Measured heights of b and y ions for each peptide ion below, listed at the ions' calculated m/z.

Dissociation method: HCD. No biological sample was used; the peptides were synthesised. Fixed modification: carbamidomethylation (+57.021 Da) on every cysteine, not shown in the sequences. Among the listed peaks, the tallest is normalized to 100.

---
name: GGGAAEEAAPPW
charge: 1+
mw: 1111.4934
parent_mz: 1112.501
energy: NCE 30
m_z: [205.0972,243.1088,302.1499,314.1459,399.2027,443.1885,470.2398,572.2311,643.2682,714.3053,811.3581]
h: [2,2,28,3,100,1,2,2,4,3,1]
assignment: ["y1+","b4+","y2+","b5+","y3+","b6+","y4+","b7+","b8+","b9+","b10+"]

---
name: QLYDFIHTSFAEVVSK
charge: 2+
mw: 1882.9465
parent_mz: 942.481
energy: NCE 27
m_z: [147.1128,234.1448,242.1499,333.2133,405.2133,432.2816,520.2402,552.7878,553.2693,561.3243,632.3614,667.3086,682.8641,726.8433,740.3776,776.3776,779.4298,780.3926,821.9092,866.4618,878.4512,917.4516,967.5095,1018.4993,1104.5684,1217.6525,1364.7208,1452.6794,1479.7478,1551.7478,1642.8112,1650.8163]
h: [13,64,40,40,22,27,14,12,20,9,8,20,15,25,9,12,8,13,51,28,8,14,42,12,100,26,18,18,14,14,15,13]
assignment: ["y1+","y2+","b2+","y3+","b3+","y4+","b4+","y10++","b9++","y5+","y6+","b5+","y12++","b12++","y13++","b13++","y7+","b6+","y14++","y8+","y15++","b7+","y9+","b8+","y10+","y11+","y12+","b12+","y13+","b13+","y14+","b14+"]

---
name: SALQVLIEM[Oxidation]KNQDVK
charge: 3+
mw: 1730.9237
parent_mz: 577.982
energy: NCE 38
m_z: [147.1128,159.0764,246.1812,272.1605,361.2082,439.7237,489.2667,504.2449,560.7870,603.3097,617.3290,666.8632,731.4046,878.4400,1007.4826,1120.5667,1233.6508]
h: [73,74,100,24,13,4,13,5,15,35,14,4,28,20,39,19,9]
assignment: ["y1+","b2+","y2+","b3+","y3+","y7++","y4+","y8++","y9++","y5+","y10++","y11++","y6+","y7+","y8+","y9+","y10+"]

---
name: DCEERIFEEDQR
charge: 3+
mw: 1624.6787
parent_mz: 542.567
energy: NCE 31
m_z: [175.1190,276.0649,303.1775,345.6292,402.1713,405.1075,412.1827,418.2045,546.7753,547.2471,611.2966,675.8179,690.2512,755.8332,803.3352,823.3581,936.4421,950.4036,1079.4463]
h: [7,17,57,8,1,2,1,11,10,25,45,100,15,5,10,13,2,3,1]
assignment: ["y1+","b2+","y2+","b5++","b6++","b3+","y6++","y3+","y8++","y4+","y9++","y10++","b5+","y11++","b6+","y6+","y7+","b7+","b8+"]

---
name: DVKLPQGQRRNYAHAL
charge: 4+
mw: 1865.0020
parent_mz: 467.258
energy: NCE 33
m_z: [132.1019,203.1390,215.1026,340.1979,343.1976,411.2350,456.2816,470.9165,485.9320,508.6112,509.6111,551.3095,555.2974,574.2984,578.9764,584.3323,593.3154,657.3447,705.8711,762.4131,763.9130,832.4424]
h: [37,36,14,3,3,1,10,66,1,53,21,46,32,1,4,3,9,8,100,15,7,2]
assignment: ["y1+","y2+","b2+","y3+","b3+","y4+","b4+","y12+++","b12+++","y13+++","b13+++","y14+++","b14+++","y5+","b15+++","y15+++","y10++","y11++","y12++","y13++","b13++","b14++"]

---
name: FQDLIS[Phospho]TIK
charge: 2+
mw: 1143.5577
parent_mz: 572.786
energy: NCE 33
m_z: [147.1128,260.1969,276.1343,361.2445,391.1612,504.2453,528.2429,617.3293,641.3270,754.4110,869.4380]
h: [28,10,100,13,56,9,25,4,7,20,68]
assignment: ["y1+","y2+","b2+","y3+","b3+","b4+","y4+","b5+","y5+","y6+","y7+"]

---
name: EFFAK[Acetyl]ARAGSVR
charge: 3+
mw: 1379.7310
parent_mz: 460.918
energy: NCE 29
m_z: [175.1190,277.1183,323.1932,358.7117,418.2408,443.7645,479.2831,489.2780,552.8173,626.3515]
h: [5,3,3,24,2,50,100,3,93,5]
assignment: ["y1+","b2+","y6++","y7++","y4+","y8++","y9++","y5+","y10++","y11++"]

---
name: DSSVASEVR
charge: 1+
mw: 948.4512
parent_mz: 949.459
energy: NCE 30
m_z: [175.1190,274.1874,389.1667,460.2038,490.2620,561.2991,676.2784,834.4316]
h: [44,49,11,10,4,5,5,100]
assignment: ["y1+","y2+","b4+","b5+","y4+","y5+","b7+","y8+"]

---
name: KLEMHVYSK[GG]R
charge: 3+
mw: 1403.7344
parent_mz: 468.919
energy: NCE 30
m_z: [175.1190,320.1678,334.1797,369.7020,371.2289,383.7140,417.2568,452.2434,502.2694,504.2889,517.7637,582.2849,638.8270,639.3283,667.3522,738.3967,766.4206,903.4796,1034.5200]
h: [6,16,2,3,2,4,4,23,6,31,17,20,60,70,100,3,36,7,3]
assignment: ["y1+","b5++","y4++","b6++","b3+","y5++","y2+","y6++","b4+","y3+","y7++","y8++","y9++","b5+","y4+","b6+","y5+","y6+","y7+"]

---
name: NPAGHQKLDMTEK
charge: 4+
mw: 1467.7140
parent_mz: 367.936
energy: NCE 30
m_z: [147.1128,189.1052,245.1295,254.6254,276.1554,321.1665,367.1906,377.2031,396.2010,419.8800,423.7327,432.7284,452.2310,481.2462,508.2436,565.2872,593.7979,623.2705,629.3165,733.3740,736.3546,864.4495]
h: [71,3,2,2,35,5,7,100,6,3,9,5,13,19,50,6,7,26,10,3,15,7]
assignment: ["y1+","y3++","b7+++","y4++","y2+","b9+++","b7++","y3+","y10+++","y11+++","b8++","y7++","y12+++","b9++","y4+","y9++","y10++","y5+","y11++","b7+","y6+","y7+"]

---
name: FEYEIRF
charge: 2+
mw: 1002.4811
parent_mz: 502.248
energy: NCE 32
m_z: [166.0863,277.1183,435.2714,564.3140,727.3774,838.4094,856.4199]
h: [100,60,10,8,41,86,13]
assignment: ["y1+","b2+","y3+","y4+","y5+","b6+","y6+"]